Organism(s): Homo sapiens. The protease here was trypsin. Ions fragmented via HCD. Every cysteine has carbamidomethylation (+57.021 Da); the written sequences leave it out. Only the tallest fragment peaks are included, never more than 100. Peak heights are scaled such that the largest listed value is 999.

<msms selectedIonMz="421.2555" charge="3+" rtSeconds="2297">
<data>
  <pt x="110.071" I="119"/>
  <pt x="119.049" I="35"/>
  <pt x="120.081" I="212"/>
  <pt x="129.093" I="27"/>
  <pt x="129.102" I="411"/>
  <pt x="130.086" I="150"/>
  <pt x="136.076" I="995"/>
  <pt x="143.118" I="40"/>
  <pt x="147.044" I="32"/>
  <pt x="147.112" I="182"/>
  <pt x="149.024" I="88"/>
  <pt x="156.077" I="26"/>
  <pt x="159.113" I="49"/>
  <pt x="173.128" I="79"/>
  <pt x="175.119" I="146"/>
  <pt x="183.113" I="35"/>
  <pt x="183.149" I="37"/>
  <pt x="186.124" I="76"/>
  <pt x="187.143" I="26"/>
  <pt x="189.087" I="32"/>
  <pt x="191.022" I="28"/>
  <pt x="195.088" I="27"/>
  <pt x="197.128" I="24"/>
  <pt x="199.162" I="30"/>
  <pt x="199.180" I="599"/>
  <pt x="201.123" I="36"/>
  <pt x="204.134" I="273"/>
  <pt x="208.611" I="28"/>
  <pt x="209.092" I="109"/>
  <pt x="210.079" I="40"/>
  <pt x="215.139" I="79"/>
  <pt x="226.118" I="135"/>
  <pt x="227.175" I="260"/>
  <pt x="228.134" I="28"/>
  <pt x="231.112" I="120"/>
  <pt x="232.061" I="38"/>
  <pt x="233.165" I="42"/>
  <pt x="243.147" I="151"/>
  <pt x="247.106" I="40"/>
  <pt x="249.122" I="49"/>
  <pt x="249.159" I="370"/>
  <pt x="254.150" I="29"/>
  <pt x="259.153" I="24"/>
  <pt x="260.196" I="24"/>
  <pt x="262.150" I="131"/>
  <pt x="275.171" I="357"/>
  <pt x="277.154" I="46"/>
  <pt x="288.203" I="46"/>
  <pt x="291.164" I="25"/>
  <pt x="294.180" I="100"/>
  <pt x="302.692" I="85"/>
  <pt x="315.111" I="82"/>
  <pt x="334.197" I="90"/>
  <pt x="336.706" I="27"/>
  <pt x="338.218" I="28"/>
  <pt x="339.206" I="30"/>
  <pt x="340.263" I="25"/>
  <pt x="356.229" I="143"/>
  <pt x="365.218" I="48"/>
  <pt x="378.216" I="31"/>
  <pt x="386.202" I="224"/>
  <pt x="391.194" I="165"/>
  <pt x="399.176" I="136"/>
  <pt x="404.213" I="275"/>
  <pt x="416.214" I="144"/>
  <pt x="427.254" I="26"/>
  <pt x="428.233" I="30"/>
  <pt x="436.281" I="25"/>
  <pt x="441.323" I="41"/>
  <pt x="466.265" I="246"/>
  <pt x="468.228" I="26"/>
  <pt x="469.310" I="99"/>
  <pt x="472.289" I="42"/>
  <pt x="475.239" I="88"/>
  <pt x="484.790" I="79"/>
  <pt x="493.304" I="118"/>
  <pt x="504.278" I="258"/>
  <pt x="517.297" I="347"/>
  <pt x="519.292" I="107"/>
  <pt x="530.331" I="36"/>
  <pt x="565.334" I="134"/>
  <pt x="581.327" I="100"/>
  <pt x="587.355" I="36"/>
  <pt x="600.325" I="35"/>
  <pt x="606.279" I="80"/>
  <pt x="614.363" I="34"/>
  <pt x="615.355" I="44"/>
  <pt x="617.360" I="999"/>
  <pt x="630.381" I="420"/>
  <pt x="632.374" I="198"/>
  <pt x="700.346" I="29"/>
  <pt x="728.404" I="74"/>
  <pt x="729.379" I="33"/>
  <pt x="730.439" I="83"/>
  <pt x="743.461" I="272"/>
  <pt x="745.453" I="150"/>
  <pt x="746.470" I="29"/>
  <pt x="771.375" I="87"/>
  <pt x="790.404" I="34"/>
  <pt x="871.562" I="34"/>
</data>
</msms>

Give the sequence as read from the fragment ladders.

The precursor has m/z 421.2555 and charge 3+, which gives a neutral mass of 1260.745 Da.

y ladder, read from the C-terminal end, beginning with water plus a proton (19.018):
y1 147.112: +128.094 = K
y2 204.134: +57.022 = G
y3 275.171: +71.037 = A
y4 404.213: +129.042 = E
y5 517.297: +113.084 = L/I
y6 630.381: +113.084 = L/I
y7 743.461: +113.080 = L/I
y8 871.562: +128.101 = K
Spacing between the final y ion and MH+: 390.19 = residues left unassigned

b-ion ladder, read starting at the N-terminus, from a single proton (1.007):
b2 277.154: +276.147 = a gap that may be L/I + Y (this step gives no order)
b3 391.194: +114.040 = N
b4 519.292: +128.098 = K
b5 632.374: +113.082 = L/I
b6 745.453: +113.079 = L/I

So far the sequence reads (276.147 Da)NKLLLEAGK, with masses in place of the unread parts. Read L as L or I.

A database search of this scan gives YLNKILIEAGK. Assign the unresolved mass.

Gap 276.147 -> YL (276.147)
Total: 1260.744 Da calculated, 1260.745 Da from the precursor.

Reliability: 99%
Assignments:
imm Y: 136.076
int(IL-CO): 199.180
y6: 630.381
y1-H2O: 129.102
a2: 249.159
y3: 275.171
y5: 517.297
y4: 404.213
y2: 204.134
y7: 743.461
int(IL): 227.175
y4-H2O: 386.202
b5: 632.374
y1: 147.112
b3: 391.194
b6: 745.453
y1-NH3: 130.086
int(LNK): 356.229
y9^2+: 493.304
b4: 519.292
int(LNKI): 469.310
y9-NH3^2+: 484.790
y2-H2O: 186.124
b2: 277.154
y8: 871.562
b5-H2O: 614.363
int(LN): 228.134
int(LIEA): 427.254
y8^2+: 436.281
y5^2+: 259.153